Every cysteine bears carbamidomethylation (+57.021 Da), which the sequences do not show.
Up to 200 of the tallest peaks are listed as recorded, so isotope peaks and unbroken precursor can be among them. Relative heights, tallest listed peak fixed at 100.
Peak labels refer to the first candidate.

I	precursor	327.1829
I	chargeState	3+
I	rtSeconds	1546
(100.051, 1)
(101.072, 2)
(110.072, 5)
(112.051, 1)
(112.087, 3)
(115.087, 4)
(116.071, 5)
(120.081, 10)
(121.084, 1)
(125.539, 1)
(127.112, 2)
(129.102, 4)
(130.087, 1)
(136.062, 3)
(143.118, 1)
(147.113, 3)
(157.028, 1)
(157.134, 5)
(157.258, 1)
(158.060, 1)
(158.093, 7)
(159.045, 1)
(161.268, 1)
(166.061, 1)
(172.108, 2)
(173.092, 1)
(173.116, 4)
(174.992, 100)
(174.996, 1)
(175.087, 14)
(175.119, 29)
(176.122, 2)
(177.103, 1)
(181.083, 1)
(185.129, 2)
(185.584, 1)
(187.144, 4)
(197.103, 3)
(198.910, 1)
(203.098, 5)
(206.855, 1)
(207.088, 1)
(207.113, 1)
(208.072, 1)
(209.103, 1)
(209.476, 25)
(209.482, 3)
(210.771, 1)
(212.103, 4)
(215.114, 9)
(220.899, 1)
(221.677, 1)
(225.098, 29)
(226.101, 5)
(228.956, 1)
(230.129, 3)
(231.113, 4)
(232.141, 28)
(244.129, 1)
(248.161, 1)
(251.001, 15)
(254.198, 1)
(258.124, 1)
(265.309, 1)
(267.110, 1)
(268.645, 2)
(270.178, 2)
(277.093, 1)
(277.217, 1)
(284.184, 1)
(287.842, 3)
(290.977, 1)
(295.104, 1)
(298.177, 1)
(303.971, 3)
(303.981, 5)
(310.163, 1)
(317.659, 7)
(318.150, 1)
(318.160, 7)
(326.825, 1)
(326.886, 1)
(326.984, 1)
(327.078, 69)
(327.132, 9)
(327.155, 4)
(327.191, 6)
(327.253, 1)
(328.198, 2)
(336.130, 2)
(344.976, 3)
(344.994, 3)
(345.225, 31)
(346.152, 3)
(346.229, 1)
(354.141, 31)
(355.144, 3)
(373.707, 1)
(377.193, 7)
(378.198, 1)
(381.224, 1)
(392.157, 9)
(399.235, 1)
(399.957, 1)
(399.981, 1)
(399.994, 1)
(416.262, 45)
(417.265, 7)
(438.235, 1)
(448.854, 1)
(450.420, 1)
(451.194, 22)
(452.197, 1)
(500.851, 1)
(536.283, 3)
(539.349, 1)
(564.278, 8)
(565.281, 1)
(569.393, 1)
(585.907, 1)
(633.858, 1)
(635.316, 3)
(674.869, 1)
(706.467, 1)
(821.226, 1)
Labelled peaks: 175.119 y1 +R | 232.141 y2 +G | 345.225 y3 +L | 173.116 y3++ | 416.262 y4 +A | 225.098 b2 +SH | 354.141 b3 +E | 451.194 b4 +P | 564.278 b5 +L | 635.316 b6 +A | 158.093 y1-NH3 | 215.114 y2-NH3 | 399.235 y4-NH3 | 207.088 b2-H2O | 336.130 b3-H2O | 197.103 a2 | 536.283 a5 | 157.134 LA-CO internal | 185.129 LA internal | 267.110 HE internal | 110.072 imm H | 112.087 imm R-NH3 | 176.122 y1 M+1 | 226.101 b2 M+1 | 346.229 y3 M+1 | 355.144 b3 M+1 | 417.265 y4 M+1 | 452.197 b4 M+1 | 565.281 b5 M+1
Candidate peptides: {"SHEPLALGR": "99%"}
Matched intensity: 42%
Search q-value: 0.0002
Protein: Basement membrane-specific heparan sulfate proteoglycan core protein (Hspg2, Q05793)
Location: 3321-3329
Species: Mus musculus

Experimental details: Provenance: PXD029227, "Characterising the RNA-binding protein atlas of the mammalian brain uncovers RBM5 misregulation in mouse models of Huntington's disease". The sample under study is from Mus musculus. Sample details: material: brain hemisphere dissociated cells; genotype: wild type (R6/2 littermate); treatment: UV cross-linked (254 nm); extract: oligo(dT) pull-down of RNA-bound peptides; method: Q Exactive HF, C18 nanoLC, DDA. Peptides were generated by digestion with trypsin. The peptide ions were fragmented by HCD.